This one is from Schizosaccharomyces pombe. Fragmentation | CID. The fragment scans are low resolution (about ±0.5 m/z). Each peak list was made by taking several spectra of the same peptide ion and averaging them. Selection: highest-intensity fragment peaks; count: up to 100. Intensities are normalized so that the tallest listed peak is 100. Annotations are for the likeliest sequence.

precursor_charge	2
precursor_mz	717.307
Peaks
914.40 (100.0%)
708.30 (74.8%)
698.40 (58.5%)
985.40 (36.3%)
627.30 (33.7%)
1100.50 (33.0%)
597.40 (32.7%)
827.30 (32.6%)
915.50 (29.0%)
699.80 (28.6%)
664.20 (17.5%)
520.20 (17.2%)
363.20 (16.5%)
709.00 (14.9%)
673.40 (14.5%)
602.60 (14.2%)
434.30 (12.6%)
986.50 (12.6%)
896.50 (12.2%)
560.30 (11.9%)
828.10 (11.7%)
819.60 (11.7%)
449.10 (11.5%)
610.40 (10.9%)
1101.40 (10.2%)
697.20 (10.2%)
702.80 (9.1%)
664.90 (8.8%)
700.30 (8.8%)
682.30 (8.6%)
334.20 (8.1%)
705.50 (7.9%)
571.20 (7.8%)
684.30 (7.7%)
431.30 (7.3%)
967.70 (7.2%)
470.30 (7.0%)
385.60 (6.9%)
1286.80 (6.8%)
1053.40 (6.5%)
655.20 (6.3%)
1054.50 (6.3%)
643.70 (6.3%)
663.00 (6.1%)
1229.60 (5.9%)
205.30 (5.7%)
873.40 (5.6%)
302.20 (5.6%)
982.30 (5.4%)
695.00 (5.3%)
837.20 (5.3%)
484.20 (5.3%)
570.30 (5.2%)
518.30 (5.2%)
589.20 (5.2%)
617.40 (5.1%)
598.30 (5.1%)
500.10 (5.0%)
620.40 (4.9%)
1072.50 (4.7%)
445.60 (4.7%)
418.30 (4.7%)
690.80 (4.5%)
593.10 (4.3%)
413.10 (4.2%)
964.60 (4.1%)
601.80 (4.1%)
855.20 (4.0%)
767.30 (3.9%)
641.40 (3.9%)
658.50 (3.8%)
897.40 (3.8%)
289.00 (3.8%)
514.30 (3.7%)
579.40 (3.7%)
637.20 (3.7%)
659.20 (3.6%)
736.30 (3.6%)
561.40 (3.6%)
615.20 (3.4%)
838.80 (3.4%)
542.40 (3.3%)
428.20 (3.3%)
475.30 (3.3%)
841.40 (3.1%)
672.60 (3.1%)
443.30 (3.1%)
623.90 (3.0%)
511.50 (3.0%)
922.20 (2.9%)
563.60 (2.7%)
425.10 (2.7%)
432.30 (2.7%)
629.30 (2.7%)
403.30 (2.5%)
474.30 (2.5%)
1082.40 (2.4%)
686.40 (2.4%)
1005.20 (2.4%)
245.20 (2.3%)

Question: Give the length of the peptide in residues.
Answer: 13 residues long.

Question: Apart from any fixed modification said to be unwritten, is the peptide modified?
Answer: None.

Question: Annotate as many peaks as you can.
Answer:
y3 +SEK 363.20
y4 +A 434.30
y5 +Y 597.40
y6 +T 698.40
y7 +E 827.30
y8 +S 914.40
y9 +A 985.40
y10 +D 1100.50
y11 +E 1229.60
b2 +FG 205.30
b3 +E 334.20
b4 +D 449.10
b5 +A 520.20
b7 +SE 736.30
b8 +T 837.20
y8-H2O 896.50
y10-H2O 1082.40
b4-H2O 431.30
b6-H2O 589.20
b9-H2O 982.30
b10-H2O 1053.40
prec-H2O(2+) 708.30
b4-H2O 13C 432.30
y5 13C 598.30
y8 13C 915.50
y9 13C 986.50
y10 13C 1101.40

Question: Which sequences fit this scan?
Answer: FGEDASETYASEK (99%)

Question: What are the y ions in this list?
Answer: y3, y4, y5, y6, y7, y8, y9, y10 and y11.

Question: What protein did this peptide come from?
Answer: Uncharacterized protein C119.16c (SPBC119.16c, O42907), residues 116 to 128.

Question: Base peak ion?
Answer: m/z 914.40 is labelled y8, which refers to the last 8 residues (SETYASEK), charge 1+.

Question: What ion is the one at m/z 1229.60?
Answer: Ion: y11. m/z: 1229.60. Corresponds to the last 11 residues (EDASETYASEK), charge 1+.